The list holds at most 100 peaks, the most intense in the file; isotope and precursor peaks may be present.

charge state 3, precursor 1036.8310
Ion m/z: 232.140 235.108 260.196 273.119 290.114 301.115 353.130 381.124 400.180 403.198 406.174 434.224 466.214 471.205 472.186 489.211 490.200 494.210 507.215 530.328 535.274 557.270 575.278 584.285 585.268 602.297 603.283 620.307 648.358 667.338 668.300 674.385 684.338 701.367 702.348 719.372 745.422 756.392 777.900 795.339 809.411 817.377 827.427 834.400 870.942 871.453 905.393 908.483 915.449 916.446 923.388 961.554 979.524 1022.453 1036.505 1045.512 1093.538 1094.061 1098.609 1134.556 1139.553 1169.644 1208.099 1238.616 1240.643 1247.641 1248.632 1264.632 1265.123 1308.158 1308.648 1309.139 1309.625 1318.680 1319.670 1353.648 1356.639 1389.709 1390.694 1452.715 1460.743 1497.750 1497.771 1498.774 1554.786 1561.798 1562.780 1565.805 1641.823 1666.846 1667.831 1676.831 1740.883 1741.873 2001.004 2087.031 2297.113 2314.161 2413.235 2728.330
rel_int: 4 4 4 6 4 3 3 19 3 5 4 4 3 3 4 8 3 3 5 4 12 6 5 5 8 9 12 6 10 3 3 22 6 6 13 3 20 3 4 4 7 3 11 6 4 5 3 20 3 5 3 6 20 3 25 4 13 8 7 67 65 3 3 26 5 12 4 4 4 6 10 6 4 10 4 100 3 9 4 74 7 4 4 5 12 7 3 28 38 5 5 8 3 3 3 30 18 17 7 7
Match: YGC[Carbamidomethyl]LSDVQVSC[Carbamidomethyl]VVSGPC[Carbamidomethyl]AAHSLIITTEGK
Probability correct: 99%
Modified residues: carbamidomethylation on C3, carbamidomethylation on C11 and carbamidomethylation on C17
Protein: Protein RCC2 homolog (rcc2, Q6NYE2)
Location: 115-143
Organism: Danio rerio
Observed mass: 3107.471 Da
Fragment ions: 353.130 a3, 381.124 b3, 434.224 y4, 466.214 a4, 494.210 b4, 535.274 y5, 648.358 y6, 777.900 y15²⁺, 795.339 b7, 870.942 y17²⁺, 905.393 b8-H2O, 923.388 b8, 961.554 y9, 1022.453 b9, 1093.538 y21²⁺, 1098.609 y10, 1169.644 y11, 1264.632 y24²⁺, 1265.123 y24²⁺ isotope, 1308.158 y25²⁺, 1308.648 y25²⁺ isotope, 1309.139 y25²⁺ 2nd isotope, 1497.771 y14, 1498.774 y14 isotope, 1554.786 y15, 1641.823 y16, 1740.883 y17, 1741.873 y17 isotope, 2087.031 y20, 2297.113 y22-NH3, 2314.161 y22, 2413.235 y23, 2728.330 y26

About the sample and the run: The sample was sourced from Danio rerio. The sample: material: regenerating mandible tissue. The digest was prepared with trypsin. Acquired on Q Exactive HF. Fragment peaks have been charge-reduced to 1+ wherever their charge could be determined.